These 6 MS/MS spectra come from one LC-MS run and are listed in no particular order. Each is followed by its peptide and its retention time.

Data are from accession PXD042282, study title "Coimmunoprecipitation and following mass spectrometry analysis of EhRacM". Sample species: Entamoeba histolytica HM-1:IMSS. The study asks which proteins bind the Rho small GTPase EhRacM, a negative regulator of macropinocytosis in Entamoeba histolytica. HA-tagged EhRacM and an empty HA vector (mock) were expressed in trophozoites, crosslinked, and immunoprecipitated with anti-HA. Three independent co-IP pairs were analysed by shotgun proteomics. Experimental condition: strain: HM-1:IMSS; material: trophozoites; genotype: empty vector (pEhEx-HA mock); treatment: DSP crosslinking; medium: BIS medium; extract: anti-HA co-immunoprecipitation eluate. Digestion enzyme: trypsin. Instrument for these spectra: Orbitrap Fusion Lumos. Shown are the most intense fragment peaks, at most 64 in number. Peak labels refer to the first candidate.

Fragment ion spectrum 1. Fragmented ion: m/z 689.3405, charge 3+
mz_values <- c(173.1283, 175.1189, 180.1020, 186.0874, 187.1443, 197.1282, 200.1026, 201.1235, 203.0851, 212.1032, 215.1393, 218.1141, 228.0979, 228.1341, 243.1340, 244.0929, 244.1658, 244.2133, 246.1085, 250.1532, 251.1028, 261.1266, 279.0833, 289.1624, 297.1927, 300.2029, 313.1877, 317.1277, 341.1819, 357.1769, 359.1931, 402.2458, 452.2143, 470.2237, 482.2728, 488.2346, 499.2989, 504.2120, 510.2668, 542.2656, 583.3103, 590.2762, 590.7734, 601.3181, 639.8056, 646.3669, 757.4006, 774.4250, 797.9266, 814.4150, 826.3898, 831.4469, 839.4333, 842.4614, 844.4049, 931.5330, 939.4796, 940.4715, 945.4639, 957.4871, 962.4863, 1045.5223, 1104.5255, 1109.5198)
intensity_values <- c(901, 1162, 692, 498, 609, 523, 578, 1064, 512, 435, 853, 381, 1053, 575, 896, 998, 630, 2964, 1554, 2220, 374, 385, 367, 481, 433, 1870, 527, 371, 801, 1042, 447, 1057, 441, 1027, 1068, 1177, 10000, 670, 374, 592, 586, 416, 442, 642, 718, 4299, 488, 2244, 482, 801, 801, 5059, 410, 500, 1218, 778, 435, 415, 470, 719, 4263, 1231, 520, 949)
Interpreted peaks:
  175.1189 y(1)
  186.0874 internal GQ
  187.1443 internal TL-28
  197.1282 internal TL-18
  212.1032 internal PGG
  215.1393 internal TL
  218.1141 a(3)
  228.0979 b(3)-18
  228.1341 internal IN
  243.1340 internal LE
  244.0929 internal NE
  246.1085 b(3)
  250.1532 y(5)^2+
  261.1266 internal LM[Oxidation]
  279.0833 internal M[Oxidation]M
  317.1277 internal MGQ
  341.1819 b(4)-18
  357.1769 internal EIN
  359.1931 b(4)
  402.2458 y(4)
  470.2237 b(5)-18
  482.2728 y(5)-17
  488.2346 b(5)
  499.2989 y(5)
  504.2120 internal NELM[Oxidation]
  583.3103 b(6)-18
  601.3181 b(6)
  646.3669 y(6)
  757.4006 y(7)-17
  774.4250 y(7)
  814.4150 y(8)-17
  826.3898 b(8)-18
  831.4469 y(8)
  844.4049 b(8)
  939.4796 b(9)-18
  945.4639 y(9)-17
  957.4871 b(9)
  962.4863 y(9)
  1045.5223 y(10)-64
  1104.5255 b(10)
  1109.5198 y(10)
Hits:
- SGTLEINELM[Oxidation]MGQFPGGIR 99%
Elution time: 75.5 minutes

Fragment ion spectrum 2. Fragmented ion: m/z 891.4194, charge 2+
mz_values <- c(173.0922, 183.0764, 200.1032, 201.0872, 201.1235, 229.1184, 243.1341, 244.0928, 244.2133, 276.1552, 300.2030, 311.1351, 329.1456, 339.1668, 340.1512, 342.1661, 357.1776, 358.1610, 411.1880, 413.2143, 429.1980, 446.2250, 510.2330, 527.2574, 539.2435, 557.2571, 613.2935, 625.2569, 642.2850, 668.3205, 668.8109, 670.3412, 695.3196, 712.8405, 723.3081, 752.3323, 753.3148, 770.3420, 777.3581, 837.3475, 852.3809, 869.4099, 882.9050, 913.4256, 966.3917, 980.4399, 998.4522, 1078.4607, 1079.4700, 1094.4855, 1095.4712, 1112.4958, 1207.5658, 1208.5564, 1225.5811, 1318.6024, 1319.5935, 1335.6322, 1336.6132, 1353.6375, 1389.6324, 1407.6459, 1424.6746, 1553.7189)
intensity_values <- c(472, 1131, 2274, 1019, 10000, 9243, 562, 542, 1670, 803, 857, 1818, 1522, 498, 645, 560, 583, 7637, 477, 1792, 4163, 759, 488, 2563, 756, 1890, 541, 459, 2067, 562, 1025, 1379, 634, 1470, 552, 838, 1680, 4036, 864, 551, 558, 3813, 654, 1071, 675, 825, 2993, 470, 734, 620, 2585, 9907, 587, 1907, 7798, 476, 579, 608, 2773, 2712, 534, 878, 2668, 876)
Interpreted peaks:
  173.0922 internal EA-28
  183.0764 internal EA-18
  200.1032 internal AQ
  201.0872 internal EA
  201.1235 a(2)
  229.1184 b(2)
  243.1341 internal LE
  244.0928 internal NE
  276.1552 y(2)
  311.1351 internal EAQ-18
  329.1456 internal EAQ
  339.1668 internal LNE-18
  340.1512 b(3)-18
  357.1776 internal LNE
  358.1610 b(3)
  411.1880 b(4)-18
  413.2143 y(3)
  429.1980 b(4)
  510.2330 y(4)-17
  527.2574 y(4)
  539.2435 b(5)-18
  557.2571 b(5)
  613.2935 y(10)^2+
  625.2569 y(5)-17
  642.2850 y(5)
  668.3205 y(11)-18^2+
  668.8109 y(11)-17^2+
  670.3412 b(6)
  712.8405 y(12)^2+
  752.3323 y(6)-18
  753.3148 y(6)-17
  770.3420 y(6)
  777.3581 y(13)^2+
  852.3809 y(7)-17
  869.4099 y(7)
  882.9050 parent-17^2+
  913.4256 b(8)
  980.4399 y(8)-18
  998.4522 y(8)
  1094.4855 y(9)-18
  1095.4712 y(9)-17
  1112.4958 y(9)
  1207.5658 y(10)-18
  1208.5564 y(10)-17
  1225.5811 y(10)
  1335.6322 y(11)-18
  1336.6132 y(11)-17
  1353.6375 y(11)
  1407.6459 y(12)-17
  1424.6746 y(12)
  1553.7189 y(13)
Hits:
- DLEAQLNEVQDNHEK 99%
Elution time: 51.7 minutes

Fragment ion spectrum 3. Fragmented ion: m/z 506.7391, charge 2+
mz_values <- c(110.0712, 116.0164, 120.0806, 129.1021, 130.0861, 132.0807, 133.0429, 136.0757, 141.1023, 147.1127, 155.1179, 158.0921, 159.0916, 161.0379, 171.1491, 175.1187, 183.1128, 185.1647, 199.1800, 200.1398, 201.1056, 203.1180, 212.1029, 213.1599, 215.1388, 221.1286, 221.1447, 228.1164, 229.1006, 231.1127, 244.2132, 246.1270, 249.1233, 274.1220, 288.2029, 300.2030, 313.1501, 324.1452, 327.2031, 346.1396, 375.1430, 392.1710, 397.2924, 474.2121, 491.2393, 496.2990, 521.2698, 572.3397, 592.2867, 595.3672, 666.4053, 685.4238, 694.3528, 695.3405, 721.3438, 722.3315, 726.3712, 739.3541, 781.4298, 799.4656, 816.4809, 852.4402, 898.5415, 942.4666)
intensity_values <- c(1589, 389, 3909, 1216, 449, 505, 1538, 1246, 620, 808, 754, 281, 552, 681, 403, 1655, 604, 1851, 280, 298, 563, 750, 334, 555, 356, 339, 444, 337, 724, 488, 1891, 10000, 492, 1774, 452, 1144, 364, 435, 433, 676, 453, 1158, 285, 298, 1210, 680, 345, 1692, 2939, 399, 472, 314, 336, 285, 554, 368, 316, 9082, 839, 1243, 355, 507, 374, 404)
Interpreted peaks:
  120.0806 Imm-F
  133.0429 a(1)
  158.0921 y(1)-17
  175.1187 y(1)
  221.1286 internal FT-28
  231.1127 internal FT-18
  249.1233 internal FT
  274.1220 b(2)
  375.1430 y(3)-17
  392.1710 y(3)
  474.2121 y(4)-17
  491.2393 y(4)
  592.2867 y(5)
  721.3438 y(6)-18
  722.3315 y(6)-17
  739.3541 y(6)
  852.4402 y(7)
Hits:
- C[Carbamidomethyl]IFTVGC[Carbamidomethyl]R 99%
Elution time: 51.5 minutes

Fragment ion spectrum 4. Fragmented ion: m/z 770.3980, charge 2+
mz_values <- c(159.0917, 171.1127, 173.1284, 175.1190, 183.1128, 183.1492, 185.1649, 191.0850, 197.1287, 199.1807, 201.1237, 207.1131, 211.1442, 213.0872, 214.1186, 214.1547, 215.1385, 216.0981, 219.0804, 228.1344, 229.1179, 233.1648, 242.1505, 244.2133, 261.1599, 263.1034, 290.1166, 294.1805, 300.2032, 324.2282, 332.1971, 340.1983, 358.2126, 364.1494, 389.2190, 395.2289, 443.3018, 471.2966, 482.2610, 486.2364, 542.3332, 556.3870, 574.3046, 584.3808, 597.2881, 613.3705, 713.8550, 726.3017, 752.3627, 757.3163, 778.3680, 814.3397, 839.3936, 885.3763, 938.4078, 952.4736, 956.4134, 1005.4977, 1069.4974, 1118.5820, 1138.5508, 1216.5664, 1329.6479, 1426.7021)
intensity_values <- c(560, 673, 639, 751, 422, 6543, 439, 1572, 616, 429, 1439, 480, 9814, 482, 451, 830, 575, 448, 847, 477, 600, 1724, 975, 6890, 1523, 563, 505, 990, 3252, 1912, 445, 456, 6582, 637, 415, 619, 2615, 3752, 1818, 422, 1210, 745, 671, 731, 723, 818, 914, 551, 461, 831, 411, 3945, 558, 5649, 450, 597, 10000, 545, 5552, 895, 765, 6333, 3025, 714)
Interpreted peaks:
  183.1492 a(2)
  211.1442 b(2)
  233.1648 internal LF-28
  261.1599 internal LF
  294.1805 y(2)
  324.2282 b(3)
  332.1971 internal FIA
  358.2126 internal PLF
  395.2289 y(3)
  443.3018 a(4)
  471.2966 b(4)
  482.2610 y(4)
  542.3332 internal PLFIA
  556.3870 a(5)
  584.3808 b(5)
  597.2881 y(5)
  613.3705 internal PLFIAA
  713.8550 y(13)^2+
  757.3163 y(6)
  814.3397 y(7)
  885.3763 y(8)
  938.4078 y(9)-18
  956.4134 y(9)
  1069.4974 y(10)
  1216.5664 y(11)
  1329.6479 y(12)
  1426.7021 y(13)
Hits:
- IPLFIAAGC[Carbamidomethyl]DSTFK 99%
Elution time: 73.5 minutes

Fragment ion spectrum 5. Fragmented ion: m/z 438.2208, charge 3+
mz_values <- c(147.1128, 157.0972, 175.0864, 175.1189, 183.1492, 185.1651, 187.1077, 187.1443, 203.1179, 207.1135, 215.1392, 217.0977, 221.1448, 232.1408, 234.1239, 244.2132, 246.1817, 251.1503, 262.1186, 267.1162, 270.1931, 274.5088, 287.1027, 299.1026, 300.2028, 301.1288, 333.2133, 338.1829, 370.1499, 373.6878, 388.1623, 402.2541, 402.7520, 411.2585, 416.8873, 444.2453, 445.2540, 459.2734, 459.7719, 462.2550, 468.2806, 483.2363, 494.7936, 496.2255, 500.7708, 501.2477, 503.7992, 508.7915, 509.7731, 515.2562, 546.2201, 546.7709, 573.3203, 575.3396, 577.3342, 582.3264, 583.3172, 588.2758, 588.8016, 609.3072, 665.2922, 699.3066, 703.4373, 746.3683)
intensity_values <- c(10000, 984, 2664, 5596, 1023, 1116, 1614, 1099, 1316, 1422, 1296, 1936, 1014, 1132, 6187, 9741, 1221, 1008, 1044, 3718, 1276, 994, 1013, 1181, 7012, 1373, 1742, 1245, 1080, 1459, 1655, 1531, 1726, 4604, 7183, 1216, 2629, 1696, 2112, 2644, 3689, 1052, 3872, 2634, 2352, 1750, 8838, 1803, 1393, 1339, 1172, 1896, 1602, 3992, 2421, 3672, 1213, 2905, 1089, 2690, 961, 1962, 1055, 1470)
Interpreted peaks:
  147.1128 y(1)
  246.1817 y(2)
  267.1162 a(2)
  333.2133 y(3)
  416.8873 parent-64^3+
  444.2453 y(4)-18
  445.2540 y(8)^2+
  462.2550 y(4)
  500.7708 y(9)-18^2+
  509.7731 y(9)^2+
  546.2201 b(5)-64
  575.3396 y(5)
  703.4373 y(6)
Hits:
- M[Oxidation]FEGEKLESVK 99%
Elution time: 38.9 minutes

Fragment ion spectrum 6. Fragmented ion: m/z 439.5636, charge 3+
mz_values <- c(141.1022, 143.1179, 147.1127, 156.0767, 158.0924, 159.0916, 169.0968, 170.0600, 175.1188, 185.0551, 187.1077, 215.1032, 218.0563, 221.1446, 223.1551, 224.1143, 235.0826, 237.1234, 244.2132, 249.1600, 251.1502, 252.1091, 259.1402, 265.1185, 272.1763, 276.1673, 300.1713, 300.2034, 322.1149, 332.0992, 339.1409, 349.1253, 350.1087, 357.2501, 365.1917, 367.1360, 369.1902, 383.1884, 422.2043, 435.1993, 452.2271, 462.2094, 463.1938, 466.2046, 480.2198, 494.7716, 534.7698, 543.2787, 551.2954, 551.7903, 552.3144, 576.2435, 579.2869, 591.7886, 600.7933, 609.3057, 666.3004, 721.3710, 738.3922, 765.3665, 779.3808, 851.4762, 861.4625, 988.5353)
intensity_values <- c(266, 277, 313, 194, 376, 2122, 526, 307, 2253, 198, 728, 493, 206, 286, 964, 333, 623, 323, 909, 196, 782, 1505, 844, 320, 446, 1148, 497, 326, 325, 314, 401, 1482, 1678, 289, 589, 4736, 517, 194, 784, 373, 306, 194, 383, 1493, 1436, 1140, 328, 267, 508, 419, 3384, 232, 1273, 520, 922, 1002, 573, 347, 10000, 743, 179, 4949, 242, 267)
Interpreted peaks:
  158.0924 y(1)-17
  159.0916 Imm-W
  175.1188 y(1)
  187.1077 a(2)
  215.1032 b(2)
  223.1551 internal HI-28
  224.1143 internal NH-28
  237.1234 internal YT-28
  251.1502 internal HI
  252.1091 internal NH
  259.1402 y(2)-17
  265.1185 internal YT
  272.1763 internal IW-28
  276.1673 y(2)
  300.1713 internal IW
  365.1917 internal NHI
  367.1360 internal DNH
  383.1884 b(6)^2+
  422.2043 y(3)-17
  466.2046 b(4)
  480.2198 internal DNHI
  494.7716 y(7)^2+
  543.2787 y(8)-17^2+
  551.2954 a(5)
  551.7903 y(8)^2+
  552.3144 y(4)
  579.2869 b(5)
  600.7933 y(9)-17^2+
  609.3057 y(9)^2+
  721.3710 y(5)-17
  738.3922 y(5)
  765.3665 b(6)
  851.4762 y(6)
  988.5353 y(7)
Hits:
- VDNHIWIYTR 99%
Elution time: 55.3 minutes